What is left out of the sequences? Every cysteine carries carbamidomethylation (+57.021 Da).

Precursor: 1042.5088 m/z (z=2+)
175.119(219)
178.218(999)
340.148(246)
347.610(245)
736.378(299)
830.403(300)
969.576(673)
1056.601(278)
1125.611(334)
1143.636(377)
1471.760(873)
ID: [-17.0265]-QEVICPCASSPEALTVAIR
Probability correct: 0.90
Modified residues: cyclisation to pyroglutamate on the N-terminus; Chemical formula: C88H146N24O30S2; Theoretical neutral mass: 2083.0078 Da; Intensity explained: 68%; Bonds covered: 6 of 18; Protein match: Disco-interacting protein 2 homolog C (DIP2C, Q9Y2E4); Protein's organism: Homo sapiens; Order not shown by the fragments: Q1-V3, I4-C5, P6-A8, P11-I18
Ions assigned:
175.119(219) <y1>
178.218(999) <none>
340.148(246) <b3>
347.610(245) <none>
736.378(299) <y14(2+)>
830.403(300) <none>
969.576(673) <y9>
1056.601(278) <y10>
1125.611(334) <y11-H2O>
1143.636(377) <y11>
1471.760(873) <y14>

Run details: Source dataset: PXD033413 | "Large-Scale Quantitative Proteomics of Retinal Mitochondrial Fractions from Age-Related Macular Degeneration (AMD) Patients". Biological source: Homo sapiens. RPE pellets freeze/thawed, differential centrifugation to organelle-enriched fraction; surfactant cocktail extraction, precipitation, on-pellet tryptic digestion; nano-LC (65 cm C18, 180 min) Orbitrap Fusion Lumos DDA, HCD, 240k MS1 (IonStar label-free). Experimental condition: material: retinal pigment epithelium, organelle-enriched fraction; clinical group: no AMD (Minnesota Grading System stage 1). enzyme=trypsin. For these measurements the instrument was Orbitrap Fusion Lumos.